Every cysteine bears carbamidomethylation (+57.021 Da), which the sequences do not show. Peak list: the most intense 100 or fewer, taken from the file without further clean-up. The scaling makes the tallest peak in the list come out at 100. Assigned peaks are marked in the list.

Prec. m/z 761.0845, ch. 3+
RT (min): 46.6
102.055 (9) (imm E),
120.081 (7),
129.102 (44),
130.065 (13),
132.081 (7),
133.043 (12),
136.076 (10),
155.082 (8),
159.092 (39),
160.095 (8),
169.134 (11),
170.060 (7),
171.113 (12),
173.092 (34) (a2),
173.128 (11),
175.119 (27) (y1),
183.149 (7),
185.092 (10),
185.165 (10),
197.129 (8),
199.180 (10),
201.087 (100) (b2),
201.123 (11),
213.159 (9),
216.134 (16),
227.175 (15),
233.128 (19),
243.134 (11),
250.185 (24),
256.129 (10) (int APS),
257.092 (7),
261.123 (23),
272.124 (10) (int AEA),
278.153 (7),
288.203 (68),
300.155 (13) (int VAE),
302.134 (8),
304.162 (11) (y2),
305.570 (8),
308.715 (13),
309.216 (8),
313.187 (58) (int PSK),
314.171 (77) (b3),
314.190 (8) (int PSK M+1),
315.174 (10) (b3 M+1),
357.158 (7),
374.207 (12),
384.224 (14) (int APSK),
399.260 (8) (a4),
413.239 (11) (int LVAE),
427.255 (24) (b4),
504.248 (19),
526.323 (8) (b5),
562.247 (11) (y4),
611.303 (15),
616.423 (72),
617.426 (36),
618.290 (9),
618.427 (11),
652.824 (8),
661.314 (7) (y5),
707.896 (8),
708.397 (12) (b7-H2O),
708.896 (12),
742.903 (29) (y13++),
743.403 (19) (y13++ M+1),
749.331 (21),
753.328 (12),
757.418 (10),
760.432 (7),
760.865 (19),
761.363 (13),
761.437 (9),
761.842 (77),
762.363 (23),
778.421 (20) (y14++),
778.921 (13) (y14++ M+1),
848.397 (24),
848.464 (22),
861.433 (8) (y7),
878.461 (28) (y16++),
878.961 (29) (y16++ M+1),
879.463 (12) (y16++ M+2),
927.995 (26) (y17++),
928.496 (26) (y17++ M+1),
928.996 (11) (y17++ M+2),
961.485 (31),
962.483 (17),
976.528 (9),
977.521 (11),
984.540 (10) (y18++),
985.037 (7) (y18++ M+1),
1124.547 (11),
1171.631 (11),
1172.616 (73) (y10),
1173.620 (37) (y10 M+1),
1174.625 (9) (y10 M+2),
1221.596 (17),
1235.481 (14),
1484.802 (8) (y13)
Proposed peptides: {"AELLVAEAPSKPITVTVEEQ[+0.9840]R": "firm"}
Molecular formula: C100H169N25O35
Matched intensity: 44%
Bond coverage: 12 of 20
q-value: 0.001
Measured neutral mass: 2280.232 Da
Order not fixed by the main ion series: A1-E2, A6-E7, P9-K11, P12-T14, V15-T16

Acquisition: The sample comes from Mus musculus. Digestion protease: trypsin. The fragments were produced by HCD.